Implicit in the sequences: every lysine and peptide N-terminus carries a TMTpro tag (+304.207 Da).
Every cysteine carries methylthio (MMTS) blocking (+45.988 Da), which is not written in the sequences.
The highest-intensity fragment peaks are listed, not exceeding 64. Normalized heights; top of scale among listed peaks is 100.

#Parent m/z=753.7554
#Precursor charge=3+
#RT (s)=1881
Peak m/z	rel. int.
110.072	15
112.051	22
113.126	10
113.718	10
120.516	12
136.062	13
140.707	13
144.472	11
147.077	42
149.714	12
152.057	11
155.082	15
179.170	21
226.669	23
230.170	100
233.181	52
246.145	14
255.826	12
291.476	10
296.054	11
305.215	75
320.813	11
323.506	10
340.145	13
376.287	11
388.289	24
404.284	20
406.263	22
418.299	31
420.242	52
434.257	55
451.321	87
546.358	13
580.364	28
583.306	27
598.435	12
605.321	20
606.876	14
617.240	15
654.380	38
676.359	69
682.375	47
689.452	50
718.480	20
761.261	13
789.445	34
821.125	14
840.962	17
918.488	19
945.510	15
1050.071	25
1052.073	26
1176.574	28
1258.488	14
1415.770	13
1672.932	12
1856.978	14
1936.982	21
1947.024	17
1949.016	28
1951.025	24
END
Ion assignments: y1 = 451.32, y2 = 580.36, y5^2 = 606.88, b1 = 434.26, b4 = 605.32, b5 = 676.36, b6 = 789.45, b7 = 918.49, b9 = 1176.57, a1 = 406.26, intact tag = 305.22
Peptide: EGGGAIEEEAKEK (99%)
Modified residues: only the fixed ones
Formula: C79[13C]21H166N18[15N]6O33
Calculated monoisotopic mass: 2258.2576 Da
Intensity explained: 30%
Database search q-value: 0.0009
Protein match: SWI/SNF complex subunit SMARCC2 (SMARCC2, Q8TAQ2)
Position in protein: 777-789
Precursor neutral mass: 2258.244 Da
Residues whose order the peaks leave open: A10-K11

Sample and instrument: The sample material stems from Homo sapiens. Recorded for this sample: strain: LNCaP; material: nuclear lysate. For digestion, trypsin was used. For these measurements the instrument was Orbitrap Exploris 480 and fragmentation was done by HCD.